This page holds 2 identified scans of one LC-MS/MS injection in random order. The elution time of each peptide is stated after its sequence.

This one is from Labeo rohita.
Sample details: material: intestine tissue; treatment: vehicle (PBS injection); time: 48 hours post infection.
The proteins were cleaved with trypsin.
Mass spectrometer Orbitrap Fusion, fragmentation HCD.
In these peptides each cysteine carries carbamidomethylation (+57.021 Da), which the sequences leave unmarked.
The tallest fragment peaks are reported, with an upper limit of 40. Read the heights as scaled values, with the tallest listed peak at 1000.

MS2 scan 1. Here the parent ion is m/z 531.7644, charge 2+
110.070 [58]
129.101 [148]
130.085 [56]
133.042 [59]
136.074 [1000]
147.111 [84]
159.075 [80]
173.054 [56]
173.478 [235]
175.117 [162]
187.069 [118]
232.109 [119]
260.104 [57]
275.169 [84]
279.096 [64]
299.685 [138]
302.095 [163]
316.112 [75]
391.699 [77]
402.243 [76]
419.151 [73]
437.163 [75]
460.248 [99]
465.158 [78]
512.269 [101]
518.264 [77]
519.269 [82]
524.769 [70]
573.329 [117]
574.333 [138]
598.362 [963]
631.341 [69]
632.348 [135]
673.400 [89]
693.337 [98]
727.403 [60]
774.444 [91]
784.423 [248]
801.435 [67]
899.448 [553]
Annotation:
y1 +R: 175.12
y3 +QV: 402.24
y5 +PV: 598.36
y5(2+): 299.69
y6 +E: 727.40
y7 +G: 784.42
y8 +N[Deamidated]: 899.45
b2 +YN[Deamidated]: 279.10
b4 +GE: 465.16
a4: 437.16
internal GE-28: 159.08
internal N[Deamidated]G: 173.05
internal GE: 187.07
internal N[Deamidated]GE: 302.10
immonium Y: 136.07
Candidate: YN[Deamidated]GEPVQVR
P(correct): 99%
RT: 37.2 min

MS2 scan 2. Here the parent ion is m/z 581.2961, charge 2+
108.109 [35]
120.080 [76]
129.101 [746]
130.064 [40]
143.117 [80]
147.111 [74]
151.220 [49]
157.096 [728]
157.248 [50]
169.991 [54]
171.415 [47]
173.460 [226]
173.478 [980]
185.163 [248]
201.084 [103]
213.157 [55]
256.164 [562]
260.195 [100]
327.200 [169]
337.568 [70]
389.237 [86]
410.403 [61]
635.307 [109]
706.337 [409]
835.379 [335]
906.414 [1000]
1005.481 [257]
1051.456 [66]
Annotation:
y1 +K: 147.11
y2 +L: 260.20
y3 +E: 389.24
y5 +MD: 635.31
y6 +A: 706.34
y7 +E: 835.38
y8 +A: 906.41
y9 +V: 1005.48
b1 +[Carbamyl]-L: 157.10
b2 +V: 256.16
b3 +A: 327.20
a1: 129.10
internal AE: 201.08
Candidate: [Carbamyl]-LVAEAMDELK
P(correct): 90%
RT: 98.7 min